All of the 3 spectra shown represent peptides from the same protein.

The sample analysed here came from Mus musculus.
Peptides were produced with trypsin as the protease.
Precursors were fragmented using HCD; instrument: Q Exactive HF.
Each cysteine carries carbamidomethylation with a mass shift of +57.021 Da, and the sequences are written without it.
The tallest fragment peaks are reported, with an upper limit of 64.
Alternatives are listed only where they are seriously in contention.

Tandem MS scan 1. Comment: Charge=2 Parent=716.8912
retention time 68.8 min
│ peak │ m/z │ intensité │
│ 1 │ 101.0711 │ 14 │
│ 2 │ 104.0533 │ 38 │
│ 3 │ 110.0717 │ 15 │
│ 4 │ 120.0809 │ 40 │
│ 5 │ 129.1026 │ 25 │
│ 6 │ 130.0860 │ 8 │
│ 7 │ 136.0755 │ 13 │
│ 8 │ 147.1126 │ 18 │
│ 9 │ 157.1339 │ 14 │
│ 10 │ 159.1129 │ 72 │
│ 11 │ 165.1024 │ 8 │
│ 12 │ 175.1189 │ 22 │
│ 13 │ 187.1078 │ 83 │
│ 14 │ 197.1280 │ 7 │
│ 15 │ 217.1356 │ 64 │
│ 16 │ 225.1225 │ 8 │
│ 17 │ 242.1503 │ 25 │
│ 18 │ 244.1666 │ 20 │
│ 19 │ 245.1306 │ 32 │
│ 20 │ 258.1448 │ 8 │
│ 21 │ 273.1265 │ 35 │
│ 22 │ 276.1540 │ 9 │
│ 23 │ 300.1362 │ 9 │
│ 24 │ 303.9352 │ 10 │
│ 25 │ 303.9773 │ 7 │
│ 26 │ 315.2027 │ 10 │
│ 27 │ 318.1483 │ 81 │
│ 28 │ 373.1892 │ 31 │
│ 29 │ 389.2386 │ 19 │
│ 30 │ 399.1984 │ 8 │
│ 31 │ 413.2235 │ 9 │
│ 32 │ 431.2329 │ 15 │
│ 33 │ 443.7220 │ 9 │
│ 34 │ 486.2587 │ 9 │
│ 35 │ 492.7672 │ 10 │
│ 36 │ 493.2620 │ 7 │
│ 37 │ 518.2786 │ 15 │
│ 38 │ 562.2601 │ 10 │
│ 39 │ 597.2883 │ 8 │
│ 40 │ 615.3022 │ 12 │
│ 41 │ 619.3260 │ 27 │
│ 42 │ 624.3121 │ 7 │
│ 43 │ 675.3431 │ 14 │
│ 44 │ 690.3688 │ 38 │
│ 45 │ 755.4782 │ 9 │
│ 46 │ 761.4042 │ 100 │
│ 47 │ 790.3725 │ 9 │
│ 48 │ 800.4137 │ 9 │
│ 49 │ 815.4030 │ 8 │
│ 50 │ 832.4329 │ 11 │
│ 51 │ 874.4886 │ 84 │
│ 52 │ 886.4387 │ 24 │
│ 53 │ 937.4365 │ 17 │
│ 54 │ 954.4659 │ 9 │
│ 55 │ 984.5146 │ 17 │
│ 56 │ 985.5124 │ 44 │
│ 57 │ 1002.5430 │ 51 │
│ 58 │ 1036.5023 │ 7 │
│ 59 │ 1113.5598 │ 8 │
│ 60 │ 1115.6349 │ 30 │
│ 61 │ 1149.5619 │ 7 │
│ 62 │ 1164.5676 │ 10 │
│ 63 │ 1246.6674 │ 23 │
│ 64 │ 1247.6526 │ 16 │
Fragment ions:
| m/z | ion |
|---|---|
| 147.1126 | y1+ |
| 276.1540 | y2+ |
| 389.2386 | y3+ |
| 518.2786 | y4+ |
| 619.3260 | y5+ |
| 690.3688 | y6+ |
| 761.4042 | y7+ |
| 874.4886 | y8+ |
| 1002.5430 | y9+ |
| 1115.6349 | y10+ |
| 1246.6674 | y11+ |
| 187.1078 | b2+ |
| 318.1483 | b3+ |
| 431.2329 | b4+ |
| 129.1026 | y1-H2O+ |
| 130.0860 | y1-NH3+ |
| 258.1448 | y2-H2O+ |
| 985.5124 | y9-NH3+ |
| 492.7672 | y9-H2O++ |
| 493.2620 | y9-NH3++ |
| 300.1362 | b3-H2O+ |
| 413.2235 | b4-H2O+ |
| 159.1129 | a2+ |
| 217.1356 | int ML-CO |
| 242.1503 | int LQ |
| 245.1306 | int ML |
| 373.1892 | int MLQ |
| 101.0711 | imm. Q |
| 104.0533 | imm. M |
Proposed peptides:
1) SVMLQIAATELEK: very strong, 99%

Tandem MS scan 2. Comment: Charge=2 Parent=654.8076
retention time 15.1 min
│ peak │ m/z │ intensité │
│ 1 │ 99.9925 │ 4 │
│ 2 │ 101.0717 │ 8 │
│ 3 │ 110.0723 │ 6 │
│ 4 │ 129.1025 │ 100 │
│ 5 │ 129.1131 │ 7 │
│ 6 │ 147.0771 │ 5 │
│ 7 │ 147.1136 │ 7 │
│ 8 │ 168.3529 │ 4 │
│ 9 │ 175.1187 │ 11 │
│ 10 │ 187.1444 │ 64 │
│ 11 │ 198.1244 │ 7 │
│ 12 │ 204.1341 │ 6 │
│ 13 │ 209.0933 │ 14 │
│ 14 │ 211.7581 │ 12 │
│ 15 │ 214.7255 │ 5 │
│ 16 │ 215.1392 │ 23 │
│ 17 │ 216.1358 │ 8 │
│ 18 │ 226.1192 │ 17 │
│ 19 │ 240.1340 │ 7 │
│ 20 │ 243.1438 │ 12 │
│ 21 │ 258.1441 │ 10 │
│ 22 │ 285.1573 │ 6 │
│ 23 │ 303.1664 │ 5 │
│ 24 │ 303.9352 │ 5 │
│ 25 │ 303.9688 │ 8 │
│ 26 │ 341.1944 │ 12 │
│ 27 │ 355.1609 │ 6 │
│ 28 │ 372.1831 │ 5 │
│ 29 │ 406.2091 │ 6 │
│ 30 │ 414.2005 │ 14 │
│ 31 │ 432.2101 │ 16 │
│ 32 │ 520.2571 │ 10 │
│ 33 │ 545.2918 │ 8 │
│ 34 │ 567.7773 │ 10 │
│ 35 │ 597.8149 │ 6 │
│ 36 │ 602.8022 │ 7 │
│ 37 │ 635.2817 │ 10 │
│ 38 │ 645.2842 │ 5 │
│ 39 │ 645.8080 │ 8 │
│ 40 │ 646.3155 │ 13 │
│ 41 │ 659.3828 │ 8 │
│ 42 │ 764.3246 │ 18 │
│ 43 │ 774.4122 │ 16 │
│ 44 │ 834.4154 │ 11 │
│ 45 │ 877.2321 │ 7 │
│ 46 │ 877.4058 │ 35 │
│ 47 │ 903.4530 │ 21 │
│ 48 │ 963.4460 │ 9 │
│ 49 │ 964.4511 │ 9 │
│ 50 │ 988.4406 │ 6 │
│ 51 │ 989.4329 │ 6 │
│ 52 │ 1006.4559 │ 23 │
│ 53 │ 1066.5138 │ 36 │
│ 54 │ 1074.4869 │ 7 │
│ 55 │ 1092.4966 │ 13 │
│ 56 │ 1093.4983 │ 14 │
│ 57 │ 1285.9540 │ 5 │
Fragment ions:
| m/z | ion |
|---|---|
| 147.1136 | y1+ |
| 520.2571 | y4+ |
| 635.2817 | y5+ |
| 764.3246 | y6+ |
| 877.4058 | y7+ |
| 1006.4559 | y8+ |
| 567.7773 | y9++ |
| 303.1664 | b3+ |
| 432.2101 | b4+ |
| 545.2918 | b5+ |
| 129.1025 | y1-H2O+ |
| 258.1441 | y2-NH3+ |
| 372.1831 | y3-NH3+ |
| 988.4406 | y8-H2O+ |
| 989.4329 | y8-NH3+ |
| 285.1573 | b3-H2O+ |
| 414.2005 | b4-H2O+ |
| 147.0771 | a2+ |
| 645.8080 | precursor-H2O++ |
| 101.0717 | imm. Q |
Proposed peptides:
1) SSKELEDMNQK: very strong, 99%

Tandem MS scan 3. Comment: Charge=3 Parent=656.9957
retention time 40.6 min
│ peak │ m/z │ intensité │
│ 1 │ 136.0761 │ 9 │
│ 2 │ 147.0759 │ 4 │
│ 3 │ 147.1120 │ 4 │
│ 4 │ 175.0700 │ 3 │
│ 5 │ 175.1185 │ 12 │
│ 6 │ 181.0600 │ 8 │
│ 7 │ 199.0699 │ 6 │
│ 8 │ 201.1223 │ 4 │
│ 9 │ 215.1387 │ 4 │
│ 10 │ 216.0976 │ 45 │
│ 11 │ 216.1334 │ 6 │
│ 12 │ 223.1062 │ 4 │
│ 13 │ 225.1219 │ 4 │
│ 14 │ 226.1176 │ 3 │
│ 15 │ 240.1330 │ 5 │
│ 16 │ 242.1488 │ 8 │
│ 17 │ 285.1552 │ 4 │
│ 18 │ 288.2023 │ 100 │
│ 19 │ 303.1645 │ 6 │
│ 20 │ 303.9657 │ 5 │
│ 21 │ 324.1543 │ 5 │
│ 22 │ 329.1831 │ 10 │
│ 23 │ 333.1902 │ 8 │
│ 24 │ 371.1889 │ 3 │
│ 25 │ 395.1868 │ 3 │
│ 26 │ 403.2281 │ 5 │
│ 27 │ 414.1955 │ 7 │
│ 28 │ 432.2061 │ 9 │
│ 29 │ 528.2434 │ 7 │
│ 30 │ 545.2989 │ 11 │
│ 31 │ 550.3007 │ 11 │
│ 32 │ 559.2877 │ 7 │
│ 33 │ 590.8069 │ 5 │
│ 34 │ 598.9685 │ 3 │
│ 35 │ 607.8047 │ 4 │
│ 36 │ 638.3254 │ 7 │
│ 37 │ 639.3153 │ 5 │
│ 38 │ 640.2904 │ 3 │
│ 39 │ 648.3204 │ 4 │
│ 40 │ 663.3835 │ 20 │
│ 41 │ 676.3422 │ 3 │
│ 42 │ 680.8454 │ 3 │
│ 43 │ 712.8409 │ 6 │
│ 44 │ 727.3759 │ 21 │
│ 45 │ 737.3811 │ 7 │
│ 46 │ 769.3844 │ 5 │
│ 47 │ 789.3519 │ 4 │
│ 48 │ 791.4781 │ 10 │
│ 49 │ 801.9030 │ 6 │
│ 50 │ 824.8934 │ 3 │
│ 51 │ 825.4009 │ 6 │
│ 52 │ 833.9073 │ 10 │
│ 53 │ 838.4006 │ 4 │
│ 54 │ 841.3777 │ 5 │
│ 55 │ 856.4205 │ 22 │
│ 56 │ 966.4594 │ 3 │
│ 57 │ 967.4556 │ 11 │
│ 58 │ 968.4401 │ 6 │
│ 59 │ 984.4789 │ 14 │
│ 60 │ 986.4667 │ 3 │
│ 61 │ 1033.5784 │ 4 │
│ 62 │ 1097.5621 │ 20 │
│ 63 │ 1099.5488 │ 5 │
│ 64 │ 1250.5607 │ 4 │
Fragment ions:
| m/z | ion |
|---|---|
| 175.1185 | y1+ |
| 288.2023 | y2+ |
| 403.2281 | y3+ |
| 550.3007 | y4+ |
| 663.3835 | y5+ |
| 791.4781 | y6+ |
| 1033.5784 | y8+ |
| 590.8069 | y9++ |
| 648.3204 | y10++ |
| 712.8409 | y11++ |
| 769.3844 | y12++ |
| 833.9073 | y13++ |
| 598.9685 | y14+++ |
| 175.0700 | b2+ |
| 303.1645 | b3+ |
| 432.2061 | b4+ |
| 545.2989 | b5+ |
| 789.3519 | b7+ |
| 395.1868 | b7++ |
| 841.3777 | b14++ |
| 639.3153 | y10-H2O++ |
| 680.8454 | y11-CH4SO++ |
| 737.3811 | y12-CH4SO++ |
| 801.9030 | y13-CH4SO++ |
| 824.8934 | y13-H2O++ |
| 825.4009 | y13-NH3++ |
| 285.1552 | b3-H2O+ |
| 414.1955 | b4-H2O+ |
| 147.0759 | a2+ |
| 216.1334 | int SK |
Proposed peptides:
1) SSKELEDM(ox)NQKLFDLR: very strong, 99%

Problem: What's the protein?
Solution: Troponin I, fast skeletal muscle (Tnni2, P13412).

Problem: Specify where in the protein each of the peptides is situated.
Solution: SVMLQIAATELEK (20-32), SSKELEDMNQK (89-99), SSKELEDMNQKLFDLR (89-104).

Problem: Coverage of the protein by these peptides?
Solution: 16% coverage, from 29 of 182 residues.